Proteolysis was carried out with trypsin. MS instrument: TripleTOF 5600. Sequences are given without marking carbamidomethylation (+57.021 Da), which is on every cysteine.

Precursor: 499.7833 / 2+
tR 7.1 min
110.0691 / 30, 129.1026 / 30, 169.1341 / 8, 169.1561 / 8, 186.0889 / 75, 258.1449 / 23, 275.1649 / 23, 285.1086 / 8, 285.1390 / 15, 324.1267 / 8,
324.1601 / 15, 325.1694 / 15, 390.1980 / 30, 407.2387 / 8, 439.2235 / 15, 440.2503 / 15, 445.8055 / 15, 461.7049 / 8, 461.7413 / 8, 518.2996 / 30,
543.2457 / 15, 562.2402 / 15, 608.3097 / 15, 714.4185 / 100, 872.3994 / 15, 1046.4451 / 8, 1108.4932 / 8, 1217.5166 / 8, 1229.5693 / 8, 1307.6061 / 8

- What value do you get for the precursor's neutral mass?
  Neutral mass = 2 × (m/z − 1.00728) = 997.552 Da.

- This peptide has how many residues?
  It has 9 residues.

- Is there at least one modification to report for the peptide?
  Negative.

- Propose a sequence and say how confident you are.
  GQVPVKDQK, 0.98

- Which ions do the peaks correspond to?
  390.1980 y3, 518.2996 y4, 714.4185 y6, 407.2387 y7 2+, 186.0889 b2, 129.1026 y1-H2O, 258.1449 y2-NH3, 440.2503 PVKD internal

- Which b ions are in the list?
  b2.

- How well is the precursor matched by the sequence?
  Theoretical m/z 499.7851; mass error -3.6 ppm.